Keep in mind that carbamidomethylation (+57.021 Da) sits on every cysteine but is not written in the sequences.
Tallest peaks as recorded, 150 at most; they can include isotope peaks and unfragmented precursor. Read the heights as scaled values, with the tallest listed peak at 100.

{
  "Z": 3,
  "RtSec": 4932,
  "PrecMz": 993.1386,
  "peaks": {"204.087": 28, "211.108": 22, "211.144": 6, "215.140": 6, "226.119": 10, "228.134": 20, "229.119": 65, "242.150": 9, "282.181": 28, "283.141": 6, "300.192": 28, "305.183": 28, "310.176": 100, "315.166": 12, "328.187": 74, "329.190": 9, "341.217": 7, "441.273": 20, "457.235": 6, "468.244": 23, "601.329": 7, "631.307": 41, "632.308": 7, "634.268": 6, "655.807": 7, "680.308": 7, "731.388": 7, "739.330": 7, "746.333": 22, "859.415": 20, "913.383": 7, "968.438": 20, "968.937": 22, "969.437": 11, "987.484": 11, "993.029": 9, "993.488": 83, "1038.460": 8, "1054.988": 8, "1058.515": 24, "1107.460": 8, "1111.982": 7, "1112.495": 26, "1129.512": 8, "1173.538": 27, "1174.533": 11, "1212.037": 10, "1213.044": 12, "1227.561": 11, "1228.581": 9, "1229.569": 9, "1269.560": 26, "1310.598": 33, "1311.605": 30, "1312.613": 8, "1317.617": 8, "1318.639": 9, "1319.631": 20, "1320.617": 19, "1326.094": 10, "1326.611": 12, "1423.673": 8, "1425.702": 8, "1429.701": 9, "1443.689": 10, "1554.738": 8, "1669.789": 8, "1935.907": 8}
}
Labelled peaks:
305.183  y3 +GTK
468.244  y4 +Y
631.307  y5 +Y
746.333  y6 +D
859.415  y7 +L
987.484  y8 +Q
1058.515  y9 +A
1173.538  y10 +D
1310.598  y11 +H
655.807  y11++
968.438  y16++
1111.982  y19++ +DTA
1212.037  y21++ +SI
229.119  b2 +(+42.01)-VS
328.187  b3 +V
441.273  b4 +L
1423.673  b13
1554.738  b14 +M
211.108  b2-H2O
310.176  b3-H2O
300.192  a3
228.134  internal LN
242.150  internal QL
315.166  internal LNS
329.190  b3 M+1
632.308  y5 M+1
968.937  y16++ M+1
969.437  y16++ M+2
1174.533  y10 M+1
1311.605  y11 M+1
1312.613  y11 M+2
Peptide matches:
1. (+42.01)-VSVLNSIDTAHEDMIHDAQLDYYGTK, probability 0.99
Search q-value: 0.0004; Measured neutral mass: 2976.394 Da

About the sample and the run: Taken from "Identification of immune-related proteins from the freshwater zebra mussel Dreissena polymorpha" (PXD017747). Sample origin: Dreissena polymorpha. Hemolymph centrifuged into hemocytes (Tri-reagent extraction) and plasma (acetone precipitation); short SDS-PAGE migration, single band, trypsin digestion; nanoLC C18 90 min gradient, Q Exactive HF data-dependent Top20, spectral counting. Peptides were generated by digestion with trypsin. Analysis was carried out on Q Exactive HF.